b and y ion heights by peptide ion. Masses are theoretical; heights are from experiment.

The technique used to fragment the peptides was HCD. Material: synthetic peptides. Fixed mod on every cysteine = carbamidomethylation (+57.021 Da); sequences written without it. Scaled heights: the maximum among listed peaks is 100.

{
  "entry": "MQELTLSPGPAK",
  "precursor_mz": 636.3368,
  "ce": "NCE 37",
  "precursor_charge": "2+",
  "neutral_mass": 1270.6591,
  "mzs": [147.113, 218.150, 260.106, 315.203, 372.224, 389.149, 469.277, 502.233, 556.309, 669.393, 770.441, 883.525, 1012.567],
  "intensities": [16, 4, 38, 23, 17, 20, 100, 1, 31, 10, 19, 14, 14],
  "ann": ["y1", "y2", "b2", "y3", "y4", "b3", "y5", "b4", "y6", "y7", "y8", "y9", "y10"]
}

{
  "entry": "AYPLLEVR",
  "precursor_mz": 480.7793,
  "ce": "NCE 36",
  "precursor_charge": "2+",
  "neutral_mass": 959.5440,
  "mzs": [175.119, 235.108, 274.187, 363.729, 403.230, 516.314, 629.398, 726.451],
  "intensities": [18, 5, 47, 20, 16, 93, 74, 100],
  "ann": ["y1", "b2", "y2", "y6 2+", "y3", "y4", "y5", "y6"]
}

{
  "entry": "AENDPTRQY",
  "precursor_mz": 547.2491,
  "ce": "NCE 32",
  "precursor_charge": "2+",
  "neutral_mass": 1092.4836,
  "mzs": [182.081, 201.087, 310.140, 315.130, 332.674, 392.683, 430.157, 466.241, 567.289, 664.341, 779.368, 784.358, 893.411, 912.417, 1022.454],
  "intensities": [7, 33, 3, 6, 10, 1, 8, 5, 6, 100, 16, 8, 37, 3, 1],
  "ann": ["y1", "b2", "y2", "b3", "y5 2+", "b7 2+", "b4", "y3", "y4", "y5", "y6", "b7", "y7", "b8", "y8"]
}

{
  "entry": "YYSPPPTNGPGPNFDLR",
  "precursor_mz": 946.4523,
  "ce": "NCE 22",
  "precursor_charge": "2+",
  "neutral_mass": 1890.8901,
  "mzs": [175.119, 288.203, 327.134, 414.166, 608.271, 691.347, 739.873, 783.389, 915.468, 920.415, 972.490, 1086.533, 1284.633, 1381.686, 1478.739],
  "intensities": [2, 5, 2, 3, 1, 5, 100, 27, 4, 2, 4, 1, 2, 4, 2],
  "ann": ["y1", "y2", "b2", "b3", "b5", "y13 2+", "y14 2+", "y15 2+", "y8", "b8", "y9", "y10", "y12", "y13", "y14"]
}